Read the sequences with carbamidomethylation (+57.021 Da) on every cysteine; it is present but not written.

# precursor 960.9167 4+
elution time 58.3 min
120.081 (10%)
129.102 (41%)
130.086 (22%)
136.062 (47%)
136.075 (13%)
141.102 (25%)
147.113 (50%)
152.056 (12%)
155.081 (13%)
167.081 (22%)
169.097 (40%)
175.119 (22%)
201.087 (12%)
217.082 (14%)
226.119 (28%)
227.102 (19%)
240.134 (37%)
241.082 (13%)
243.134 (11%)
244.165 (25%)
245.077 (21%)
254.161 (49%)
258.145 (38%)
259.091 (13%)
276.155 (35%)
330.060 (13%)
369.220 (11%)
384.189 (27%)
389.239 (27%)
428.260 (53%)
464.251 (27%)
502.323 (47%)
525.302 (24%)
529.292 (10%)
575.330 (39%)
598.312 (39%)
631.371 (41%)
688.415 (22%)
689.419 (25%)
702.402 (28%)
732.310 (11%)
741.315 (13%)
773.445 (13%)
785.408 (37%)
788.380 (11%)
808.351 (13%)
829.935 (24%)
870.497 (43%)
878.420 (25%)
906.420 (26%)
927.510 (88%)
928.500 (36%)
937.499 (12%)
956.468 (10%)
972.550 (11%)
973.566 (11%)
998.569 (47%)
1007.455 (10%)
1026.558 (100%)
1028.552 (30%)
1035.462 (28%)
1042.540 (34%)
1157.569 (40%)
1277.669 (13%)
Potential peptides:
1) RPQFS[Phospho]PIESCQAEAAAASNGTGDEEDDGPAAELLEK [strong, 90%]
Molecular formula: C155H243N44O66PS
Share of listed intensity explained: 55%
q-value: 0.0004
Protein's organism: Mus musculus
Peak identities: immonium F = 120.081; y_1-H2O = 129.102; y_1-NH3 = 130.086; internal PA-CO = 141.102; y_1 = 147.113; internal GP = 155.081; internal PA = 169.097; internal AE = 201.087; internal ES = 217.082; internal PQ = 226.119; internal PAA = 240.134; internal EE-H2O = 241.082; internal IE = 243.134; internal DE = 245.077; b_2 = 254.161; y_2-H2O = 258.145; internal EE = 259.091; y_2 = 276.155; y_3 = 389.239; y_4 = 502.323; b_4 = 529.292; b_5-H3PO4 = 598.312; y_5 = 631.371; y_6 = 702.402; b_12-H2O^2 = 732.310; b_12^2 = 741.315; y_7 = 773.445; y_8 = 870.497; b_7 = 906.420; y_9 = 927.510; b_8 = 1035.462; y_10 = 1042.540; y_11 = 1157.569

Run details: Sample organism: Mus musculus. Conditions of this sample: extract: phosphopeptides (titanium dioxide enrichment). Proteins were subjected to digestion with trypsin. Run on Q Exactive.